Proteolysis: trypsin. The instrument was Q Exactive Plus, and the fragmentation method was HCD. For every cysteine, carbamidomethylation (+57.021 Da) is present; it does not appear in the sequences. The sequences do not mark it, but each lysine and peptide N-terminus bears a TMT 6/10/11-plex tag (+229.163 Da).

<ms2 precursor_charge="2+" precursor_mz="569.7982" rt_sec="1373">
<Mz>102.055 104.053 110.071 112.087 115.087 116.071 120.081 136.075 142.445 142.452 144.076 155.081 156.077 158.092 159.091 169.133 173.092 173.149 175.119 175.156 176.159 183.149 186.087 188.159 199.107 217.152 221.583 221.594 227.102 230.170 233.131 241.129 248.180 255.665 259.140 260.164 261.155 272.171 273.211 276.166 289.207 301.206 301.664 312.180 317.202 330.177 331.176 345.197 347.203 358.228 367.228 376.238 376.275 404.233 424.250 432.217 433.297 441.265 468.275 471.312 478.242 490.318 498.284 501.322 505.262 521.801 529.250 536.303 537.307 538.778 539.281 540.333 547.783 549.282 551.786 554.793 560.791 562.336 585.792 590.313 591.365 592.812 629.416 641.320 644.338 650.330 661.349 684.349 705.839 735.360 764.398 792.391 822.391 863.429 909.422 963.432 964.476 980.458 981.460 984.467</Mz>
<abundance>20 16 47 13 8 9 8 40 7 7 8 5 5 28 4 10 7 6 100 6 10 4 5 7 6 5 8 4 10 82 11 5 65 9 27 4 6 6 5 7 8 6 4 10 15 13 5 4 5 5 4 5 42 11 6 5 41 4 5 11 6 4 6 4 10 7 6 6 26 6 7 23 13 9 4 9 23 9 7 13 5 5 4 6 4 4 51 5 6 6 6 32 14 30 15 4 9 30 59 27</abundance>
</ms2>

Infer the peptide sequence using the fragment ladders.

Charge 2+ and m/z 569.7982 put the neutral mass of the precursor at 1137.582 Da.

y series (read from the C-terminus; start 19.018, water plus a proton):
y1 175.119: +156.101 = R
y2 276.166: +101.047 = T
y3 347.203: +71.037 = A
y4 478.242: +131.039 = M
y5 549.282: +71.040 = A
y6 735.360: +186.078 = W
y7 822.391: +87.031 = S
Delta (MH+ - last y): 316.20 = S with the terminal +229.16

With a proton (1.007) as the starting point, the b ladder from the N-terminus reads:
b1 317.202: +316.195 = S with the terminal +229.16
b2 404.233: +87.031 = S
b3 590.313: +186.080 = W
b4 661.349: +71.036 = A
b5 792.391: +131.042 = M
b6 863.429: +71.038 = A
b7 964.476: +101.047 = T
From the last b ion up to MH+ less water: 156.10 = R

Record: peptide SSWAMATR, matched; mass 1137.580 Da, calculated.

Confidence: 99%
Fragment annotation:
  104.053 immonium M
  112.087 immonium R-NH3
  158.092 y1-NH3
  159.091 immonium W
  175.119 y1
  230.170 whole tag
  259.140 y2-NH3
  276.166 y2
  289.207 a1
  317.202 b1
  330.177 y3-NH3
  347.203 y3
  376.238 a2
  404.233 b2
  478.242 y4
  549.282 y5
  560.791 prec-H2O^2
  590.313 b3
  661.349 b4
  735.360 y6
  764.398 a5
  792.391 b5
  822.391 y7
  863.429 b6
  964.476 b7